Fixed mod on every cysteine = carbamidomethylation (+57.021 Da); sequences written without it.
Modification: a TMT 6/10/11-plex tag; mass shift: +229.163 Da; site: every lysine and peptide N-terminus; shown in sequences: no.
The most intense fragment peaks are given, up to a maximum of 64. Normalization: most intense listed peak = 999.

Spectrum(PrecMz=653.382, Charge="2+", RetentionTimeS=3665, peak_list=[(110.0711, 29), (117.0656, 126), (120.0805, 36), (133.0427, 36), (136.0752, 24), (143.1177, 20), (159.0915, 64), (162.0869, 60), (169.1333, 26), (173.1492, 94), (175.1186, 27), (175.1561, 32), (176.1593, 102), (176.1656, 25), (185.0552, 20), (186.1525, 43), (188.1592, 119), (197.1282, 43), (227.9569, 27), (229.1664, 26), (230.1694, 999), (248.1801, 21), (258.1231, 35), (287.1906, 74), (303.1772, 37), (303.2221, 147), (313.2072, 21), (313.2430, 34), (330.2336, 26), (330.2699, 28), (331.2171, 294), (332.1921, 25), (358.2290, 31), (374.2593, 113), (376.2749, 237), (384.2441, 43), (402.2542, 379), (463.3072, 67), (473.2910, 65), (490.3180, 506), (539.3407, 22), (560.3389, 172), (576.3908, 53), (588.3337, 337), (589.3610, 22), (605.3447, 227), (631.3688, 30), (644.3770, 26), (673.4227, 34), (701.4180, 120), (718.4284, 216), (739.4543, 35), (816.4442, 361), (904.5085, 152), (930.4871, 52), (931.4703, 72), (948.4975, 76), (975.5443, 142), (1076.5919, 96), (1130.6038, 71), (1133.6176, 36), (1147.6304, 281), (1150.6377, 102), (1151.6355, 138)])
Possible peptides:
- TAWLDNK - 99%
Molecular formula: C54[13C]8H98N12[15N]2O16 | Monoisotopic mass: 1304.7494 Da | Share of listed intensity explained: 67% | Bond coverage: 6 of 6 | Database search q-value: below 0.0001 | Stretches of unproven order: none
Identified fragments: 159.0915 is immonium W, 230.1694 is tag ion, 258.1231 is int(AW), 303.2221 is a1, 331.2171 is b1, 374.2593 is a2, 376.2749 is y1, 384.2441 is b2-H2O, 402.2542 is b2, 473.2910 is y2-NH3, 490.3180 is y2, 560.3389 is a3, 588.3337 is b3, 605.3447 is y3, 644.3770 is parent-H2O++, 673.4227 is a4, 701.4180 is b4, 718.4284 is y4, 816.4442 is b5, 904.5085 is y5, 930.4871 is b6, 975.5443 is y6

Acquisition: This one is from Drosophila melanogaster. The sample: material: embryos; time: 18-24 h after egg laying; extract: anti-HA immunoprecipitation; mixed conditions: BRWD3-HA IP and Oregon-R control IP, 3 replicates each. Proteolytic enzyme: trypsin. The measurements used Orbitrap Fusion as the mass spectrometer and HCD for fragmentation.